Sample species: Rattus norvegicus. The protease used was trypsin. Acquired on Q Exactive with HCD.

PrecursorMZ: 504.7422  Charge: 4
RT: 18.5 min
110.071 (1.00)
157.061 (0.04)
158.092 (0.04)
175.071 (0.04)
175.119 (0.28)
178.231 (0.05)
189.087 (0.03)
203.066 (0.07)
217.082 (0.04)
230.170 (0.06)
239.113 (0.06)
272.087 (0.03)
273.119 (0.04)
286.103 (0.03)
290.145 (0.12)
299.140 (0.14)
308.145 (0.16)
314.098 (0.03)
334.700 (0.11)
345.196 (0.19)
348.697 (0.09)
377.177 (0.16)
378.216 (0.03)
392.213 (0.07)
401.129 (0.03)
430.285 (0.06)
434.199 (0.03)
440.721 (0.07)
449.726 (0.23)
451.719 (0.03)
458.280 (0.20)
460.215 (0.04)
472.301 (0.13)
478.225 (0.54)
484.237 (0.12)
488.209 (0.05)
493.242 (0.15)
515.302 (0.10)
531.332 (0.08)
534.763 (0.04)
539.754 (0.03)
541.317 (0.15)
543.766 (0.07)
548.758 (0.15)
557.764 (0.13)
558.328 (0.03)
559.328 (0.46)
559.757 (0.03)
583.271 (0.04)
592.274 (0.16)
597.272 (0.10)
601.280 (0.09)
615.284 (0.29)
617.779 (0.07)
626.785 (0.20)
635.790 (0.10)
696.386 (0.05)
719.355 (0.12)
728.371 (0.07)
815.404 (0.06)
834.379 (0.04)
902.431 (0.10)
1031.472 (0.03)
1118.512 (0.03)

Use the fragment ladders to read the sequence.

The neutral mass calculated from the precursor m/z 504.7422 and charge 4+ is 2014.940 Da.

y ions: C-terminus first, starting mass water plus a proton (19.018):
y1 175.119: +156.101 = R
y2 290.145: +115.026 = D
y3 377.177: +87.032 = S
y4 478.225: +101.048 = T
y5 615.284: +137.059 = H
y6 728.371: +113.087 = L/I
y7 815.404: +87.033 = S
y8 902.431: +87.027 = S
y9 1031.472: +129.041 = E
y10 1118.512: +87.040 = S
Delta mass, final y ion to intact peptide (MH+): 897.43 = a stretch that the mass alone does not identify

In the b series, reading runs from the N-terminus and begins at a proton (1.007):
b1 345.196: +344.189 = D with the terminal +229.16
b2 458.280: +113.084 = L/I
b3 559.328: +101.048 = T
b4 696.386: +137.058 = H

Across the two ladders, b 696.386 to the complement of y 1118.512: 202.06 = tentatively D + S, order unknown

What the steps support is [TMT6plex]-DLTH[gap 202.06]SESSLHTSDR; they leave the rest open. L stands for leucine or isoleucine, which have the same mass.

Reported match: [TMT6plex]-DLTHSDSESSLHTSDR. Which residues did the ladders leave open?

SD weighs 202.059, for the gap of 202.06.
Calculated mass 2014.939 Da; observed 2014.940 Da.

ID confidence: very high
Assigned peaks: 110.07 = imm. H; 478.23 = y4; 559.33 = b3; 615.28 = y5; 175.12 = y1; 449.73 = b6²⁺; 458.28 = b2; 345.20 = b1; 592.27 = b9-H2O²⁺; 377.18 = y3; 308.15 = y5²⁺; 541.32 = b3-H2O; 548.76 = b8-H2O²⁺; 493.24 = b7²⁺; 299.14 = y5-H2O²⁺; 557.76 = b8²⁺; 484.24 = b7-H2O²⁺; 290.15 = y2; 902.43 = y8; 635.79 = b10-H2O²⁺; 597.27 = y5-H2O; 348.70 = b4²⁺; 601.28 = b9²⁺; 531.33 = a3; 392.21 = b5²⁺; 203.07 = int(SD); 728.37 = y6; 440.72 = b6-H2O²⁺; 230.17 = tag ion; 430.29 = a2; 815.40 = y7; 239.11 = int(TH); 696.39 = b4; 158.09 = y1-NH3; 460.22 = y4-H2O; 217.08 = int(SE); 273.12 = y2-NH3; 157.06 = int(SS-H2O); 175.07 = int(SS); 451.72 = y8²⁺; 189.09 = int(TS); 559.76 = y10²⁺; 1118.51 = y10; 1031.47 = y9